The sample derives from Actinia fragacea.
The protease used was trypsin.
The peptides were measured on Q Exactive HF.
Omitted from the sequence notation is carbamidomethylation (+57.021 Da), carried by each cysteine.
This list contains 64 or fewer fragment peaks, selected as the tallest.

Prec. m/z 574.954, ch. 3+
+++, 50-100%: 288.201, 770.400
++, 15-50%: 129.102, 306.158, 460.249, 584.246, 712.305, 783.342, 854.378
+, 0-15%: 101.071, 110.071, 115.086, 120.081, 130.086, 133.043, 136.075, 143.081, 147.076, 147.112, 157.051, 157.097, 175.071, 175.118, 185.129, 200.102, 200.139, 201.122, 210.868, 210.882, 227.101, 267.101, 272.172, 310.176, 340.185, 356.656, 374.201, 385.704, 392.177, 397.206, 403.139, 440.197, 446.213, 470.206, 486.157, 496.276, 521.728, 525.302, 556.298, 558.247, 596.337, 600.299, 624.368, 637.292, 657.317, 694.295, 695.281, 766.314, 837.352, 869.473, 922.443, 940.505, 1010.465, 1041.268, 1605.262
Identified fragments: 101.071: immonium Q, 115.086: internal-AA-CO, 129.102: y1-H2O, 130.086: y1-NH3, 133.043: immonium C(cam), 136.075: immonium Y, 143.081: internal-AA, 147.076: a2, 147.112: y1, 157.097: internal-GV, 175.071: b2, 200.102: internal-AQ, 200.139: internal-AK, 227.101: internal-PE, 310.176: y2, 340.185: internal-PEI, 356.656: y5++, 374.201: b4, 385.704: b8++, 392.177: y6++, 397.206: internal-PEIG, 403.139: internal-QNC, 470.206: y3, 496.276: internal-PEIGV, 584.246: y4, 600.299: b6, 695.281: y5-NH3, 712.305: y5, 766.314: y6-NH3, 770.400: b8, 783.342: y6, 837.352: y7-NH3, 854.378: y7, 869.473: b9, 940.505: b10, 1010.465: y9
Candidate: SSAKPEIGVAAQNCYK (0.99)
Chemical formula: C73H119N21O25S
Theoretical neutral mass: 1721.8407 Da
Explained intensity: 58%
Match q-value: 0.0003
Protein match: Triosephosphate isomerase (LOC116304410, A0A6P8IS64)
Observed mass: 1721.840 Da
Order taken from the database: A3-K4, P5-E6